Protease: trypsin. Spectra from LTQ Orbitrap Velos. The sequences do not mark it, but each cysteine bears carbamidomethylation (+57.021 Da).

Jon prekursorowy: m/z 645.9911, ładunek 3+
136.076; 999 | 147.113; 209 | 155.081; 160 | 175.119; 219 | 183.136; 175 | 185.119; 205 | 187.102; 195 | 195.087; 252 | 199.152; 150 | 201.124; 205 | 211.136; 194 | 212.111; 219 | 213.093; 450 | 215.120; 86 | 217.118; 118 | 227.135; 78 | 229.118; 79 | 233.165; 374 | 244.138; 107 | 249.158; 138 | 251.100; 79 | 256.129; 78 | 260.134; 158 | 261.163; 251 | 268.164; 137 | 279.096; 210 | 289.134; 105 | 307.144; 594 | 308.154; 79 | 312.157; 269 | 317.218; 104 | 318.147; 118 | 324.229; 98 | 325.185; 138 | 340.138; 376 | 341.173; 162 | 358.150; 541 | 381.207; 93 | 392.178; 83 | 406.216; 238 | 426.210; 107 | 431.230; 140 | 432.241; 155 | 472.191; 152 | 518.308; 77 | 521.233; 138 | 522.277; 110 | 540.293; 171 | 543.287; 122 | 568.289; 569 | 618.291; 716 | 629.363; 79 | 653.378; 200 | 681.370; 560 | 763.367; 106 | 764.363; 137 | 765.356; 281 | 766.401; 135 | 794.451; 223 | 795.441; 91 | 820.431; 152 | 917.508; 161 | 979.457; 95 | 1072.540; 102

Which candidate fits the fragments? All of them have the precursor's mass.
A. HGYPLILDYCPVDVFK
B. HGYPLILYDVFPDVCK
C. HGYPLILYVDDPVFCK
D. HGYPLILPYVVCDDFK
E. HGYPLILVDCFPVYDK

B fits best.

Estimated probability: 90%
Assigned peaks: Imm-Y 136.076 | y1 147.113 | b2 195.087 | internal YD-CO 251.100 | internal YD 279.096 | y2-H2O 289.134 | y2 307.144 | internal PDV 312.157 | internal GYP 318.147 | internal PLI 324.229 | b3-H2O 340.138 | b3 358.150 | internal LYD 392.178 | y3 406.216 | internal GYPL 431.230 | y4 521.233 | a5 540.293 | b5 568.289 | y5 618.291 | a6 653.378 | b6 681.370 | y6 765.356 | b7 794.451 | y8 979.457 | b9 1072.540